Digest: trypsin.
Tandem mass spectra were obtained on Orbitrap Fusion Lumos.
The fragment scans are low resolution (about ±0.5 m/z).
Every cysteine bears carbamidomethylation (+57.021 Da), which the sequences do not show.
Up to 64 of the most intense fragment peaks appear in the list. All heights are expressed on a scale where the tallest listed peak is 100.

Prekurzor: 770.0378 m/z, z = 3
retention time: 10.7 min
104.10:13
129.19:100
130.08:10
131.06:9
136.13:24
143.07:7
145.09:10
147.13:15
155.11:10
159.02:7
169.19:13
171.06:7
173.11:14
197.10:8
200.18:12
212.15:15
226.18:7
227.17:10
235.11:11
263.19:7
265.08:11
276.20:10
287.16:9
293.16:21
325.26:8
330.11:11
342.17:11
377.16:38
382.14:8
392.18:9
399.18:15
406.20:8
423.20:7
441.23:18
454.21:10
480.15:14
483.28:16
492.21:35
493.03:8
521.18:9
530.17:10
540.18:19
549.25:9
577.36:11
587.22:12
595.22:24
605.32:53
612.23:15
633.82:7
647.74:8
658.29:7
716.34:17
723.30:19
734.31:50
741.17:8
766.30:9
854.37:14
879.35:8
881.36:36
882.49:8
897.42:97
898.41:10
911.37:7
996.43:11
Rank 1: SAKPVGPEDMGATAVYELDTEK, probability 99%
Mass error: -1.1 ppm; Intensity explained: 60%; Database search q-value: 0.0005; Measured neutral mass: 2307.092 Da; Order not fixed by the main ion series: P4-V5, P7-E8, M10-A14
Interpreted peaks:
  104.10 imm(M)
  129.19 y1-H2O
  136.13 imm(Y)
  147.13 y1
  159.02 b2
  276.20 y2
  287.16 b3
  377.16 y3
  441.23 b9++
  483.28 b5
  492.21 y4
  493.03 y4 isotope
  540.18 b6
  605.32 y5
  647.74 b14-H2O++
  716.34 y6-H2O
  734.31 y6
  741.17 y21+++
  766.30 b8
  879.35 y7-H2O
  881.36 b9
  882.49 b9 isotope
  897.42 y7
  898.41 y7 isotope
  996.43 y8